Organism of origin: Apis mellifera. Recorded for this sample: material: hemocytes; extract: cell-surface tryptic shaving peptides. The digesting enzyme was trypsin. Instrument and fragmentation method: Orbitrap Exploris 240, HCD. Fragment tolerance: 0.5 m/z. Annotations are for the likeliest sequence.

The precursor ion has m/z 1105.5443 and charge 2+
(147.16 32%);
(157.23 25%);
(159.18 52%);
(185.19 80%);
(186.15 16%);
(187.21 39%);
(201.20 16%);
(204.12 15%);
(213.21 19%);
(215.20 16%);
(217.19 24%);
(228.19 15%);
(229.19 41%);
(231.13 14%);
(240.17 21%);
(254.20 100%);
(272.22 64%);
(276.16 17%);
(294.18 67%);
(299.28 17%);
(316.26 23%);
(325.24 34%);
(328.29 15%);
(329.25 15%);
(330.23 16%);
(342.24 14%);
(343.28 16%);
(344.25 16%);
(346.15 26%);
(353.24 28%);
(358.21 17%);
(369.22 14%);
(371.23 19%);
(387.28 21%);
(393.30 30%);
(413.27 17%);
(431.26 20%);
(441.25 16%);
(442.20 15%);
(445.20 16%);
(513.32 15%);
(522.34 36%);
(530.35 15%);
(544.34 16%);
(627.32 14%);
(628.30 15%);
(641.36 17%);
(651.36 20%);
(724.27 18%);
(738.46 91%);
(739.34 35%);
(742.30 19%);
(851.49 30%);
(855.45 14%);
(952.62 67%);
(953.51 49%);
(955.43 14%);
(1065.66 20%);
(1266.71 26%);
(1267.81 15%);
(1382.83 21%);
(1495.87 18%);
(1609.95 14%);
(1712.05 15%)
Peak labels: 254.20: b3-H2O | 738.46: y6 | 185.19: b2 | 952.62: y8 | 294.18: y2 | 272.22: b3 | 953.51: y8 iso1 | 522.34: y4 | 739.34: y6 iso1 | 147.16: y1 | 393.30: y3 | 851.49: y7 | 353.24: b4-H2O | 1266.71: y11 | 157.23: a2 | 1065.66: y9 | 651.36: y5 | 371.23: b4 | 1495.87: y13 | 276.16: y2-H2O | 343.28: a4 | 1267.81: y11 iso1 | 1609.95: y14
Top candidate: LASVETNNDSNITLSEEVFK [0.99]
Mods: none
Bond coverage: 15 of 19
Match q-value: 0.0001
Taxon: Apis mellifera
Order taken from the database: L1-A2, E5-T6, N8-D9, S10-N11